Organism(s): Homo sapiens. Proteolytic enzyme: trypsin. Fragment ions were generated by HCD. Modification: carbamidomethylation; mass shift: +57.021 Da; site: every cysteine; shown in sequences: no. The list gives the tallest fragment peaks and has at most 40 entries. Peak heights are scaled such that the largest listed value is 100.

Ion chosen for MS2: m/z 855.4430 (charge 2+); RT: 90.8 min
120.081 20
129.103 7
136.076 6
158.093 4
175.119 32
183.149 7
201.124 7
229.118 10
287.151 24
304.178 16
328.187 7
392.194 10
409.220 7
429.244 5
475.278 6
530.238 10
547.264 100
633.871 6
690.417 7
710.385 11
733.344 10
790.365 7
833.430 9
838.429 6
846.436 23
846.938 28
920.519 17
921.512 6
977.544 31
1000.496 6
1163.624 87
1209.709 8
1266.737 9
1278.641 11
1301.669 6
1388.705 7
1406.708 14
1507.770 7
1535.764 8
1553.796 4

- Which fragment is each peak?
  m/z 175.12: y1 +R
m/z 409.22: y3 +SF
m/z 710.39: y6 +TSI
m/z 920.52: y8 +PI
m/z 977.54: y9 +G
m/z 1163.62: y10 +W
m/z 1278.64: y11 +D
m/z 1406.71: y12 +Q
m/z 304.18: b2 +FR
m/z 547.26: b4 +QD
m/z 733.34: b5 +W
m/z 790.37: b6 +G
m/z 1000.50: b8 +PI
m/z 1301.67: b11 +TSI
m/z 1388.71: b12 +S
m/z 1535.76: b13 +F
m/z 158.09: y1-NH3
m/z 392.19: y3-NH3
m/z 287.15: b2-NH3
m/z 530.24: b4-NH3
m/z 1507.77: a13
m/z 846.44: p-H2O++
m/z 846.94: p-NH3++
m/z 201.12: int(SI)
m/z 120.08: immonium F

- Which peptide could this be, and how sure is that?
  {"FRQDWGPITSISFR": 0.99}

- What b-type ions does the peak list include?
  b2, b4, b5, b6, b8, b11, b12 and b13.